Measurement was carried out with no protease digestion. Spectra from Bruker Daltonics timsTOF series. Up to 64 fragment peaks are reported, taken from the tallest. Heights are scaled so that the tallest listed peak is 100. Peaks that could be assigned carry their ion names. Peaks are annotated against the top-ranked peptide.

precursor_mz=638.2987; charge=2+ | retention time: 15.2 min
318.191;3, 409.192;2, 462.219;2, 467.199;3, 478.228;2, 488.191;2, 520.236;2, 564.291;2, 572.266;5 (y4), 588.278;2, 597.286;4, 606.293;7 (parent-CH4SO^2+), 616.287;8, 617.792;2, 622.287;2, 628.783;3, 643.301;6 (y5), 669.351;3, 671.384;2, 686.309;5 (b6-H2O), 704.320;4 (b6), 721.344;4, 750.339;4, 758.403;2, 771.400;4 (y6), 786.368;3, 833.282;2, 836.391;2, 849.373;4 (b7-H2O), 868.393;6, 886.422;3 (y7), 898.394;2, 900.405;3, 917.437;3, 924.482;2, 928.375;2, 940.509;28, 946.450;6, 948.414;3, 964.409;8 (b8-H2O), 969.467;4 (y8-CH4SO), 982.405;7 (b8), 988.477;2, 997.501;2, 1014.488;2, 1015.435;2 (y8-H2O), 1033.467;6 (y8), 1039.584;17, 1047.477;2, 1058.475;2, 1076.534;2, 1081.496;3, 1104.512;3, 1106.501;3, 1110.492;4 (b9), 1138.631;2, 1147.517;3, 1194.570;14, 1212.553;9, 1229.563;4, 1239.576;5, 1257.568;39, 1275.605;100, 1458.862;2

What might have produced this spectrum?
  EIM(ox)DKAYDKF - secure

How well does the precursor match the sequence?
The mass error is -1.9 ppm, as the calculated m/z is 638.2999.

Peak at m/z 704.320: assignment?
It is b6 at m/z 704.320: the first 6 residues (EIMDKA), charge 1+.

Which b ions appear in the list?
b6, b8 and b9.

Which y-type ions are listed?
y4, y5, y6, y7 and y8.